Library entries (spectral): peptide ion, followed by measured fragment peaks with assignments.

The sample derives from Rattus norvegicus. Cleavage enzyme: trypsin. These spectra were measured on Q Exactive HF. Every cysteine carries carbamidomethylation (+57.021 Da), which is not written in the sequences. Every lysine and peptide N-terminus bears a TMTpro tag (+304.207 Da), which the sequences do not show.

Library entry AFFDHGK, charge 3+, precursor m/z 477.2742
```
1. 110.071;100 "immonium H"
2. 120.081;29 "immonium F"
3. 225.098;3 "internal-DH-CO"
4. 230.170;8
5. 233.180;3
6. 253.093;3 "internal-DH"
7. 305.214;11 "cleaved tag"
8. 323.224;3
9. 348.205;2
10. 348.257;4 "a1"
11. 353.223;2
12. 376.251;20 "b1"
13. 388.288;5
14. 404.283;3
15. 440.283;5
16. 451.320;24 "y1"
17. 485.263;3
18. 490.281;5
19. 495.325;4 "a2"
20. 507.339;2
21. 508.341;55 "y2"
22. 523.320;25 "b2"
23. 548.373;18
24. 553.366;3
25. 563.365;3
26. 581.364;5
27. 598.389;2
28. 642.394;4 "a3"
29. 645.400;25 "y3"
30. 666.466;3
31. 670.388;9 "b3"
32. 692.427;7
33. 694.462;2
34. 712.430;4
35. 725.390;2
36. 737.517;2
37. 760.427;10 "y4"
38. 763.486;5
39. 785.415;55 "b4"
40. 794.538;3
41. 854.545;3
42. 876.469;3
43. 895.586;3
44. 907.495;5 "y5"
45. 922.476;6 "b5"
46. 923.581;13
47. 979.496;3 "b6"
48. 997.506;3
49. 1036.664;2
50. 1054.564;4 "y6"
51. 1091.516;3
52. 1102.552;3
53. 1109.533;7
54. 1115.557;4
55. 1119.573;5
56. 1121.573;3
57. 1125.603;3
58. 1251.658;4
59. 1256.671;7
60. 1268.670;6
61. 1274.688;19
62. 1322.795;3
63. 1411.801;2
64. 1429.811;9 "prec"
```
Reliability: confident

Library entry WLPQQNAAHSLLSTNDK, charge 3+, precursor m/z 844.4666
```
1. 110.071;67 "immonium H"
2. 120.081;10
3. 136.076;9
4. 175.119;7
5. 225.098;8 "internal-HS"
6. 226.119;8 "internal-PQ"
7. 230.170;19
8. 233.180;9
9. 246.156;8
10. 305.215;20 "cleaved tag"
11. 323.225;14
12. 388.288;10
13. 442.273;8
14. 451.320;50 "y1"
15. 463.299;10 "a1"
16. 468.220;7 "internal-PQQN"
17. 491.294;41 "b1"
18. 548.373;14
19. 566.346;12 "y2"
20. 604.378;100 "b2"
21. 659.868;7 "y9^2+"
22. 680.390;18 "y3"
23. 718.407;9
24. 781.438;26 "y4"
25. 829.490;24 "b4"
26. 868.470;67 "y5"
27. 878.435;7
28. 947.469;6
29. 957.544;23 "b5"
30. 981.555;41 "y6"
31. 1060.554;8
32. 1071.589;28 "b6"
33. 1094.639;25 "y7"
34. 1142.629;51 "b7"
35. 1146.617;10
36. 1156.724;7
37. 1181.671;41 "y8"
38. 1196.638;6 "b8-NH3"
39. 1213.666;57 "b8"
40. 1300.715;7 "y9-H2O"
41. 1318.731;16 "y9"
42. 1322.730;15 "a9"
43. 1350.724;37 "b9"
44. 1409.762;19 "a10"
45. 1419.745;36 "b10-H2O"
46. 1437.756;50 "b10"
47. 1522.846;9 "a11"
48. 1526.818;22
49. 1531.839;41
50. 1550.841;19 "b11"
51. 1663.923;18 "b12"
52. 1687.954;100
53. 1732.938;9 "b13-H2O"
54. 1928.018;28 "y15"
55. 1969.065;13
56. 2041.098;7 "y16"
57. 2081.072;10 "b16"
58. 2353.235;11
59. 2358.246;9
60. 2371.244;11
61. 2374.262;35
62. 2513.371;18
63. 2531.385;25 "prec"
64. 3217.711;14
```
Reliability: confident

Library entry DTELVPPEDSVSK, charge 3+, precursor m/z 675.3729
```
1. 110.071;14
2. 120.081;4
3. 136.076;3
4. 175.119;5
5. 195.113;4 "internal-PP"
6. 199.108;4 "internal-PE-CO"
7. 227.103;5 "internal-PE"
8. 230.170;9
9. 233.180;4
10. 305.215;10 "cleaved tag"
11. 323.225;9
12. 324.156;6 "internal-PPE"
13. 342.130;10 "internal-PED"
14. 348.257;5
15. 376.252;13
16. 411.152;4
17. 420.242;9 "b1"
18. 429.162;4 "internal-PEDS"
19. 433.273;8
20. 434.277;8
21. 439.183;16 "internal-PPED"
22. 451.320;18 "y1"
23. 505.331;6
24. 508.206;13
25. 518.362;5
26. 519.366;13
27. 521.289;5 "b2"
28. 526.216;10 "internal-PPEDS"
29. 538.352;53 "y2"
30. 546.357;12
31. 547.361;44
32. 563.384;4
33. 564.387;16
34. 579.277;3
35. 597.288;6
36. 607.273;6
37. 622.337;7 "a3"
38. 625.283;3 "internal-PPEDSV"
39. 637.421;9 "y3"
40. 647.424;27
41. 650.332;62 "b3"
42. 689.392;5
43. 724.453;14 "y4"
44. 735.422;18 "a4"
45. 758.437;4
46. 763.416;100 "b4"
47. 776.448;5
48. 826.453;5
49. 834.490;12 "a5"
50. 839.480;14 "y5"
51. 862.484;66 "b5"
52. 927.501;6
53. 968.522;8 "y6"
54. 1002.491;10
55. 1007.509;20
56. 1040.585;4
57. 1047.563;4 "y7-H2O"
58. 1065.575;26 "y7"
59. 1130.583;5
60. 1144.617;5 "y8-H2O"
61. 1156.685;4
62. 1162.628;90 "y8"
63. 1193.638;3
64. 1286.707;8
```
Reliability: confident